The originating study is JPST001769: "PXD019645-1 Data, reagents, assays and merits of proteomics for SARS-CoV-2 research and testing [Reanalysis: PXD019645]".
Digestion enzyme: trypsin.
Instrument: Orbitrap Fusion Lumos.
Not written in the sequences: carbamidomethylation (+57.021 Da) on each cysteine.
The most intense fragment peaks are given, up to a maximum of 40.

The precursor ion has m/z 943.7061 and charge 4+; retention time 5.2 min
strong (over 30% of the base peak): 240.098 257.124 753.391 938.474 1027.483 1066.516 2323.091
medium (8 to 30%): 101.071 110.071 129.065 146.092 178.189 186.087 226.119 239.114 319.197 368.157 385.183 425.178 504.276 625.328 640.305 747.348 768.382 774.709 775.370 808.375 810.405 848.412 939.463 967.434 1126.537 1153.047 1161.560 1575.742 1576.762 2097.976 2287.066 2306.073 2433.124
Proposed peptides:
  IPQGTQQGQQQQQPQQQQHPSQHVMQYTNAATK (90%)
Mods: none
Chemical formula: C157H247N53O54S
Theoretical neutral mass: 3770.7932 Da
Error: +0.6 ppm
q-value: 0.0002
Observed mass: 3770.795 Da
Residues whose order the peaks leave open: I1-Q6, P14-H19, P20-H23, M25-Q26, Y27-T28, N29-A30, A31-K33
Annotated peaks: y9 (1027.48); b7 (753.39); b10 (1066.52); int. QQ (257.12); b9 (938.47); y20^2 (1161.56); b6 (625.33); imm Q (101.07); int. PQQQQH (747.35); y7 (768.38); int. PQ (226.12); int. QQQ (385.18); y21-NH3 (2433.12); b8 (810.41); y20-NH3^2 (1153.05); int. PQGTQQ (640.31); parent-NH3^4 (939.46); y10 (1126.54); y14 (1575.74); y15-NH3^2 (848.41); int. QG (186.09); y20^3 (774.71); y3 (319.20); imm H (110.07); y5 (504.28)